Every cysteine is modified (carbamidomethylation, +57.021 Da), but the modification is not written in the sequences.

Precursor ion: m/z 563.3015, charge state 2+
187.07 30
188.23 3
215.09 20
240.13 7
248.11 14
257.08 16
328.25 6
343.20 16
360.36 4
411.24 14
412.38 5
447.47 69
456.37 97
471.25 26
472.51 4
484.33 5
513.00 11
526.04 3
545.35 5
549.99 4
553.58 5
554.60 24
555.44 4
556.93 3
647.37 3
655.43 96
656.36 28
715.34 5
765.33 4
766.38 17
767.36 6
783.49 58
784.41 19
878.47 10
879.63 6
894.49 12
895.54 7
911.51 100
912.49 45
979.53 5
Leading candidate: TLQQPFYTK
Confidence: almost certain
Not ruled out: nothing close
PTMs: none; Formula: C53H80N12O15; Theoretical neutral mass: 1124.5866 Da; Matched intensity: 92%; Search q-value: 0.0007; Taxon: Thermaerobacillus caldiproteolyticus; Neutral mass: 1124.588 Da
What each peak is:
187.07,a2
215.09,b2
248.11,y2
328.25,y5++
343.20,b3
411.24,y3
412.38,y3 M+1
447.47,y7-H2O++
456.37,y7++
471.25,b4
513.00,y8++
554.60,precursor-H2O++
655.43,y5
656.36,y5 M+1
715.34,b6
765.33,y6-H2O
766.38,y6-NH3
767.36,y6-NH3 M+1
783.49,y6
784.41,y6 M+1
878.47,b7
879.63,b7 M+1
894.49,y7-NH3
895.54,y7-NH3 M+1
911.51,y7
912.49,y7 M+1
979.53,b8

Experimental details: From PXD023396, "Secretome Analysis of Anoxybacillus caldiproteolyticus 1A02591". Sample: Thermaerobacillus caldiproteolyticus. Sample conditions: strain: 1A02591; material: culture supernatant (secretome); medium: casein medium (0.3% casein, 0.2% yeast extract, artificial seawater, pH 7.5); time: 12 h growth at 55°C; extract: TCA/acetone precipitated proteins, trypsin digest; genome: JAEILW000000000. The proteins underwent trypsin digestion. Instrument: LTQ Orbitrap Elite, CID. The fragment scans are low resolution (about ±0.5 m/z).